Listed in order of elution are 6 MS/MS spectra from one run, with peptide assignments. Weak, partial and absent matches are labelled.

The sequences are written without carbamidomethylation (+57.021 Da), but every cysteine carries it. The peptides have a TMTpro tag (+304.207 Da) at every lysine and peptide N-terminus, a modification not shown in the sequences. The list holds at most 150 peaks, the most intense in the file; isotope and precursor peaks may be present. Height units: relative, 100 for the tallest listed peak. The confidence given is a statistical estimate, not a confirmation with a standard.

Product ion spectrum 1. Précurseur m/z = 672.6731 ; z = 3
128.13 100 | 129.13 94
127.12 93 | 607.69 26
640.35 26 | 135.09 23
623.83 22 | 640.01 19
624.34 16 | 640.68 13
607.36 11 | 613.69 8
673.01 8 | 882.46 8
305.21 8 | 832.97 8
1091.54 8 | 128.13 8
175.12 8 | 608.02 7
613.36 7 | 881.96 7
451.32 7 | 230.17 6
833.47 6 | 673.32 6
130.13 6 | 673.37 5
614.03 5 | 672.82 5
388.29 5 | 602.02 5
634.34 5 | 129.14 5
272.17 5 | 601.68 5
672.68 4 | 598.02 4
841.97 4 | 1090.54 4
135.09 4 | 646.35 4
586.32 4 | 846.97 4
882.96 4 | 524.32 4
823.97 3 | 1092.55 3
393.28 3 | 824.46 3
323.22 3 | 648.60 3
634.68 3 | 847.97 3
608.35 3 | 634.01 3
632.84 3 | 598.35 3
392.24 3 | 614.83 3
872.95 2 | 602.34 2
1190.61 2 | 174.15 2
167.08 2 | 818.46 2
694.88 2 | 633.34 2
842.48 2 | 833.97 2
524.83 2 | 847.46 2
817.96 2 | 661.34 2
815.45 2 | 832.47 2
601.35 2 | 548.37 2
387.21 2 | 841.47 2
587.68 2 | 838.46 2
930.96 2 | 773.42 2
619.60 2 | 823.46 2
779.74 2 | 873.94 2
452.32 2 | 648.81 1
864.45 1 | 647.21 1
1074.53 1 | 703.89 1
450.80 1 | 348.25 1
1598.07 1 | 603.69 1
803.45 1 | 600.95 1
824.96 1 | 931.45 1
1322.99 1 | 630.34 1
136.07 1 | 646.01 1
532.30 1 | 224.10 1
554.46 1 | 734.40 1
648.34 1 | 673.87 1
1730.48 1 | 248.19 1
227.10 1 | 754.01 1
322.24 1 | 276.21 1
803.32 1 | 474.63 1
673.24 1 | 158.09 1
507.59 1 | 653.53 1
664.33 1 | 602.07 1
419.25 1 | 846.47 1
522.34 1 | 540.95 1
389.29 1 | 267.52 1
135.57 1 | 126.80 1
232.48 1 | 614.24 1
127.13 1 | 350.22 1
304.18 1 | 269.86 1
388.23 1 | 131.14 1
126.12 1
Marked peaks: 175.12 y(1), 607.36 y(5), 304.18 y(5)^2+, 392.24 b(1), 773.42 b(4), 158.09 y(1)-17, 648.81 y(11)-18^2+, 672.68 prec^3+, 136.07 Imm-Y, 305.21 whole tag, 126.12 reporter ion, 127.12 reporter ion, 127.13 reporter ion, 128.13 reporter ion, 128.13 reporter ion, 129.13 reporter ion, 129.14 reporter ion, 130.13 reporter ion, 131.14 reporter ion, 608.35 y(5) 13C, 673.01 prec^3+ 13C
Assignment: SFYAESCFLFALTR - doubtful, 25%

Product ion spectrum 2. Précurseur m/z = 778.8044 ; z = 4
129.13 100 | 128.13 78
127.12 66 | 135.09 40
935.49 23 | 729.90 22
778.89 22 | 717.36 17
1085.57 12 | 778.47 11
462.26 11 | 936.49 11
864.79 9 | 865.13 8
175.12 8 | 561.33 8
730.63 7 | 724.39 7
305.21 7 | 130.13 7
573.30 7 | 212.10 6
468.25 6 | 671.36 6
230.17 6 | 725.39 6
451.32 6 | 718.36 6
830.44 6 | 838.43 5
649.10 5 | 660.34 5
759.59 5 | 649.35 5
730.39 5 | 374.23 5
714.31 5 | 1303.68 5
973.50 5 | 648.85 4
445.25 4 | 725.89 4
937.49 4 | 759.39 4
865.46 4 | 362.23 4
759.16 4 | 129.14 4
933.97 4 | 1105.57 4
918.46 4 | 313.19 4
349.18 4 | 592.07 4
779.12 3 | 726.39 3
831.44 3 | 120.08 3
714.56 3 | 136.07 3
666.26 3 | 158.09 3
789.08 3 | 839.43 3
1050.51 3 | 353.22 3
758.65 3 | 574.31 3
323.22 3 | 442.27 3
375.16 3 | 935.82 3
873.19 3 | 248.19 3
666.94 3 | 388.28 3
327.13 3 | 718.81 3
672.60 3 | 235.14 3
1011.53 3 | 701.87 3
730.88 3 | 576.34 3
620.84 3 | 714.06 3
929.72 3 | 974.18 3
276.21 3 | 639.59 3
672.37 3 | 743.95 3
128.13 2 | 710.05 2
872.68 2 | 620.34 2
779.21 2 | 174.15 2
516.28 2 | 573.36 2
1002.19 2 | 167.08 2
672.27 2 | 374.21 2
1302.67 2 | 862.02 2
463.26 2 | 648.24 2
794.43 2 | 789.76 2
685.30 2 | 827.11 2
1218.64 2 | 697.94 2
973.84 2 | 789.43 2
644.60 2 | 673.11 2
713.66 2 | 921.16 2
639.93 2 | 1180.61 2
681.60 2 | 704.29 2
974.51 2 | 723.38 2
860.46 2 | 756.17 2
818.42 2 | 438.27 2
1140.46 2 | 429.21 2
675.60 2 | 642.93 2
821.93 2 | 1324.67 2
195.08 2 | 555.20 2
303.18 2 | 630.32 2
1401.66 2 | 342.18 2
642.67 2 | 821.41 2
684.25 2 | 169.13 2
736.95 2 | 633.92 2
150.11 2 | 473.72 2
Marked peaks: -
Assignment: no reliable match

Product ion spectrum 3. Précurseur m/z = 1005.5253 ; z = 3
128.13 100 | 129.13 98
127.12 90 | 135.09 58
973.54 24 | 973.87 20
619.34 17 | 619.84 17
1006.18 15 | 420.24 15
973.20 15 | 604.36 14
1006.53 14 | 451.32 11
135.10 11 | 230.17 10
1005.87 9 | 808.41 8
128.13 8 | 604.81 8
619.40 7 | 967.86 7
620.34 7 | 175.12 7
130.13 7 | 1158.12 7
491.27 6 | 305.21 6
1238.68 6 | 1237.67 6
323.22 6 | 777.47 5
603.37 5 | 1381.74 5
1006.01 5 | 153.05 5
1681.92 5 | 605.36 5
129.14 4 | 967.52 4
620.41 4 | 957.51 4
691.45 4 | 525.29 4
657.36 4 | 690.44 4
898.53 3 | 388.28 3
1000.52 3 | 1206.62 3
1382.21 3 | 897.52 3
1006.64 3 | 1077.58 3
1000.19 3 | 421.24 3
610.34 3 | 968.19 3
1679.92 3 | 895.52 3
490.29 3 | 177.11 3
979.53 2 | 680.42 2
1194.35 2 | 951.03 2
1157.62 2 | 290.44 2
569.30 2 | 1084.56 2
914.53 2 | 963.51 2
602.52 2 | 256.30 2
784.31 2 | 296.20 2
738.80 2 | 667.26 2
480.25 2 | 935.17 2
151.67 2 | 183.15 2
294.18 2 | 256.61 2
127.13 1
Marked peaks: -
Assignment: not identified

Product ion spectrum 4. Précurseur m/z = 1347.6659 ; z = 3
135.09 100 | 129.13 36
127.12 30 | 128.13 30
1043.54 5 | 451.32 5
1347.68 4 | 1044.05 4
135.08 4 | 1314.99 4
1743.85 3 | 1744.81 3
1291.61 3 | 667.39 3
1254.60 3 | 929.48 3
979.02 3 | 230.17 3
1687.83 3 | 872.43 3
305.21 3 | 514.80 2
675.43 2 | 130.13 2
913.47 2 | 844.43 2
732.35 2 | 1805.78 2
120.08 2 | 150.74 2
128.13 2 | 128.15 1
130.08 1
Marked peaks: -
Assignment: unknown

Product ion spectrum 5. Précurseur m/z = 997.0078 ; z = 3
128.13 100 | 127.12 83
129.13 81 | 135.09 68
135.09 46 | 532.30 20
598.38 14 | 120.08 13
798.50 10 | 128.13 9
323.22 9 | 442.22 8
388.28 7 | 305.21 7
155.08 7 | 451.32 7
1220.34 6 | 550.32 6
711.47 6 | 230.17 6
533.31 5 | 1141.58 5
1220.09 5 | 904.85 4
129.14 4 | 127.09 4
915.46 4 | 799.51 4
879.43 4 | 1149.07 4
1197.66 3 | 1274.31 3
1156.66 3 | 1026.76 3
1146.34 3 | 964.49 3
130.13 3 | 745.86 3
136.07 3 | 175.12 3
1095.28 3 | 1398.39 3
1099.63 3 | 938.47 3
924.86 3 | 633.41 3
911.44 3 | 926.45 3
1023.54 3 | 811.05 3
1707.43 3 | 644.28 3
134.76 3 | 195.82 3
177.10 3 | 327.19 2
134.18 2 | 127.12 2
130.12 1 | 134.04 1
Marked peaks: -
Assignment: none found

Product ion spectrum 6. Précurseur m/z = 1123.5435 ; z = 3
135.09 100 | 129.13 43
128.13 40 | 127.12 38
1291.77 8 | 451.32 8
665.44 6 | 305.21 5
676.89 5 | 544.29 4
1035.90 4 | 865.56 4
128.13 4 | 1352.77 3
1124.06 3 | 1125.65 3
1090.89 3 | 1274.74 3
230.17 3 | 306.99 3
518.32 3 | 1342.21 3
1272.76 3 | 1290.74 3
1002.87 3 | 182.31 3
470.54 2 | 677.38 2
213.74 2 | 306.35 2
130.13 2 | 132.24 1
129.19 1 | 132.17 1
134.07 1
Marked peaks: -
Assignment: unidentified

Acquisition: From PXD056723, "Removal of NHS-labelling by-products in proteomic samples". Organisms in this study: Homo sapiens and Bos taurus. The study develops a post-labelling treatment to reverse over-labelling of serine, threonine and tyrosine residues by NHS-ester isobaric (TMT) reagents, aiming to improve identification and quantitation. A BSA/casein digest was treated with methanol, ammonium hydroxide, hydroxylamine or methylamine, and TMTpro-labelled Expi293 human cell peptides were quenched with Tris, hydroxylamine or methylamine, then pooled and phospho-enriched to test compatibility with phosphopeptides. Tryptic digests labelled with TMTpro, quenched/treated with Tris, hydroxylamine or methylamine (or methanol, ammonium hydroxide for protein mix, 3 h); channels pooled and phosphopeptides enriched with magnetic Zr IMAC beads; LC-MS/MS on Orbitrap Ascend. Sample conditions: strain: Expi293; material: cell line tryptic peptides; treatment: pooled quench conditions; extract: phosphopeptide enriched (Zr IMAC); pooled channels: Tris, hydroxylamine, methylamine quench. The proteins had been digested by trypsin. Fragmentation was carried out by HCD, with Orbitrap Ascend as the instrument.